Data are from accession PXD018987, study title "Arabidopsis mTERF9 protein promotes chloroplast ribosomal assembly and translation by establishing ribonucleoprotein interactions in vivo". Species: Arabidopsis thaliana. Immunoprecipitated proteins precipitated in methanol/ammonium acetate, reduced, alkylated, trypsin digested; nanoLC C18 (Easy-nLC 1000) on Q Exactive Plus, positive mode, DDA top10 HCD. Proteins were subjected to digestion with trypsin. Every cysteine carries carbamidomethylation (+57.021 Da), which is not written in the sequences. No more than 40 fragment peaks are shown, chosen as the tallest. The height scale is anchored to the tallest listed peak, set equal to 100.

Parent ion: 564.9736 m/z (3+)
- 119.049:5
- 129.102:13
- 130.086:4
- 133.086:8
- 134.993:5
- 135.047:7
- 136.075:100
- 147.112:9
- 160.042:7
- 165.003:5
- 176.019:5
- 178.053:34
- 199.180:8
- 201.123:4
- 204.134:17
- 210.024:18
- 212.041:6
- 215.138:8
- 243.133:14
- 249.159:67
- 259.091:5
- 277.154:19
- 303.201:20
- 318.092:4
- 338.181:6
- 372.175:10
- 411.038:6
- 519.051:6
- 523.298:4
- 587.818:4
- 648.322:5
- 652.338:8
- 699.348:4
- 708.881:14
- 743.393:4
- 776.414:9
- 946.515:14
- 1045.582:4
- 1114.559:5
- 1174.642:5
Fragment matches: y1 (147.11), y2 (204.13), y3 (303.20), y7 (776.41), y9 (946.52), y12 2+ (652.34), y13 2+ (708.88), b2 (277.15), b5 (648.32), b9 (1045.58), b9 2+ (523.30), b10 (1174.64), b10 2+ (587.82), y1-H2O (129.10), y1-NH3 (130.09), a2 (249.16), internal IE-CO (215.14), internal IE (243.13), internal EE (259.09), internal IEE (372.18), Imm-Y (136.08)
Matches:
* YLIEEVGIKETDVGK | 0.99
Mods: none; Calculated monoisotopic mass: 1691.8982 Da; Precursor mass error: +0.5 ppm; Intensity explained: 71%; Cleavages seen: 10 of 14; Observed mass: 1691.899 Da; Residues whose order the peaks leave open: Y1-L2, G7-I8, T11-D12